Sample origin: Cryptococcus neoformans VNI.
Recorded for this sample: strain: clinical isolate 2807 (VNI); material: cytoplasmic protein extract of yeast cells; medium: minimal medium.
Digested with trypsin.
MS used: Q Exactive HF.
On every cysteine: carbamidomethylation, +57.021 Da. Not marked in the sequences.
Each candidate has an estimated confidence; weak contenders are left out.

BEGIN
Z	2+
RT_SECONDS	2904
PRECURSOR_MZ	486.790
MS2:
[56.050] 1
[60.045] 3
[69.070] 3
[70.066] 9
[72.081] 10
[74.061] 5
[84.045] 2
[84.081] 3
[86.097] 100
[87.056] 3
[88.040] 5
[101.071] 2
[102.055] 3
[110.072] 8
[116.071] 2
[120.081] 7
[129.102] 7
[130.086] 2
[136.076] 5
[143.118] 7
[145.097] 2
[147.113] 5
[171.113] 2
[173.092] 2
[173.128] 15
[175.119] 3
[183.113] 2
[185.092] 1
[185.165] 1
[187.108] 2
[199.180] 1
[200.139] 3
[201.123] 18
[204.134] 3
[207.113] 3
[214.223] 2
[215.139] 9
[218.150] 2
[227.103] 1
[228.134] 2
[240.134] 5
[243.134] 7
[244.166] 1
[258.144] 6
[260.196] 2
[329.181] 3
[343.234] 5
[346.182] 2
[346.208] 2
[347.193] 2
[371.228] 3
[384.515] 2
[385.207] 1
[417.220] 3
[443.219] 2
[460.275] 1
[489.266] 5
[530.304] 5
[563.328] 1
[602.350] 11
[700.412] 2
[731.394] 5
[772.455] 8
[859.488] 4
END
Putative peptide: ISGIIE(+14.02)QAK, probability 90%
Molecular formula: C43H77N11O14
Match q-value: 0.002
Protein: Multifunctional fusion protein (CNAG_05602, J9W469)
Residues: 383-391
Taxon: Cryptococcus neoformans
Neutral mass: 971.565 Da
Order taken from the database: none
Peak assignments: 86.097 (imm. L/I) | 201.123 (b2) | 173.128 (a2) | 602.350 (y5) | 772.455 (y7) | 129.102 (y1-H2O) | 143.118 (GI-CO internal) | 258.144 (b3) | 240.134 (b3-H2O) | 343.234 (a4) | 147.113 (y1) | 489.266 (y4) | 859.488 (y8) | 84.081 (imm. K-NH3) | 371.228 (b4) | 200.139 (y2-H2O) | 60.045 (imm. S) | 329.181 (y3-NH3) | 171.113 (GI internal) | 84.045 (imm. Q-NH3) | 130.086 (y1-NH3) | 101.071 (imm. Q) | 346.208 (y3) | 218.150 (y2) | 183.113 (b2-H2O) | 385.207 (IE(+14.02)Q internal)